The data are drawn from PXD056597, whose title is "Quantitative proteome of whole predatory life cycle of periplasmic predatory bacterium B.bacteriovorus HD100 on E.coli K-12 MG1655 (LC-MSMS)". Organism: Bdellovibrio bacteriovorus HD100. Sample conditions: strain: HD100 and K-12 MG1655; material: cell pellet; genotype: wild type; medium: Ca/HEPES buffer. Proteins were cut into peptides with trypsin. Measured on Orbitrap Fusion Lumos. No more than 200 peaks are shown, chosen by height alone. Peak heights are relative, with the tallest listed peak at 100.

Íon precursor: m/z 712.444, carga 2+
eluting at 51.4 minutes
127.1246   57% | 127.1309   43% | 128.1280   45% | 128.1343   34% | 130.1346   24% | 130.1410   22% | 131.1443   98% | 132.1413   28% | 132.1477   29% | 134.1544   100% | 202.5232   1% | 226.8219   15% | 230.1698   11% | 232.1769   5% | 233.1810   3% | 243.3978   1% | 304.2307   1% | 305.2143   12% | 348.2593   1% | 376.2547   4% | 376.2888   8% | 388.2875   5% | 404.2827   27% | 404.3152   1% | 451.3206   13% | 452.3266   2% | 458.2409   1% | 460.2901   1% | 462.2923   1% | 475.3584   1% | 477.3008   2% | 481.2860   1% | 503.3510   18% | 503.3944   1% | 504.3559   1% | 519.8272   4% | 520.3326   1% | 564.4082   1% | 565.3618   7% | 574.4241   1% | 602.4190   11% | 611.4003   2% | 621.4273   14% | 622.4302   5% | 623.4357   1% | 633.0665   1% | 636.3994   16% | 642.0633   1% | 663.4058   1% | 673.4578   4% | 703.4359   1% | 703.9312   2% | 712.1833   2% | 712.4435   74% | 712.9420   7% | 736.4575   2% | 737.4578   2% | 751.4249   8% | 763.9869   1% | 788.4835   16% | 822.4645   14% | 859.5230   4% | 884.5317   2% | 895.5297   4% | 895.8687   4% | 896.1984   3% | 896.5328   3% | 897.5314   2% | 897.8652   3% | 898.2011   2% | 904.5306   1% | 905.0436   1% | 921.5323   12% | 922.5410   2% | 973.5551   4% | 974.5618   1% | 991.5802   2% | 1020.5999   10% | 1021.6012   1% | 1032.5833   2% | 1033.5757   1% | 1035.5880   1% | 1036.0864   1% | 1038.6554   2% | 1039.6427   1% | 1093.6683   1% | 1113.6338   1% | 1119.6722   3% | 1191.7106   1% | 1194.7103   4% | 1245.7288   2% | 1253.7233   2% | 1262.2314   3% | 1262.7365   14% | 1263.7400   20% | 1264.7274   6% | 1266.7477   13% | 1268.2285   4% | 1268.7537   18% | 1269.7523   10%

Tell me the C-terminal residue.
Lysine [K].

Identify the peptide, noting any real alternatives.
[+304.2071]-VVVADANK[+304.2071]
Confidence: 99%
Lower-ranked matches: none

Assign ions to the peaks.
y1 at 451.32; y2 at 565.36; y3 at 636.40; y4 at 751.42; y5 at 822.46; y6 at 921.53; y7 at 1020.60; b1 at 404.28; b2 at 503.35; b3 at 602.42; b4 at 673.46; b5 at 788.48; b6 at 859.52; b7 at 973.56; a1 at 376.29; a2 at 475.36; a3 at 574.42; prec-18^2 at 703.44; prec-17^2 at 703.93; prec^2 at 712.44; intact tag at 305.21; reporter ion at 127.12; reporter ion at 127.13; reporter ion at 128.13; reporter ion at 128.13; reporter ion at 130.13; reporter ion at 130.14; reporter ion at 131.14; reporter ion at 132.14; reporter ion at 132.15; reporter ion at 134.15; y1 13C at 452.33; b2 13C at 504.36; prec^2 13C at 712.94; y6 13C at 922.54; b7 13C at 974.56; y7 13C at 1021.60

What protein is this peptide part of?
Hypothetical abductin-like protein (Bd0834, Q6MPL5), residues 427 to 434.

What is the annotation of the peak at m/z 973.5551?
The identity of the m/z 973.5551 peak is b7: the first 7 residues (VVVADAN), charge 1+.

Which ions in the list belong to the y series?
y1, y2, y3, y4, y5, y6 and y7.

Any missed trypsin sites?
Zero.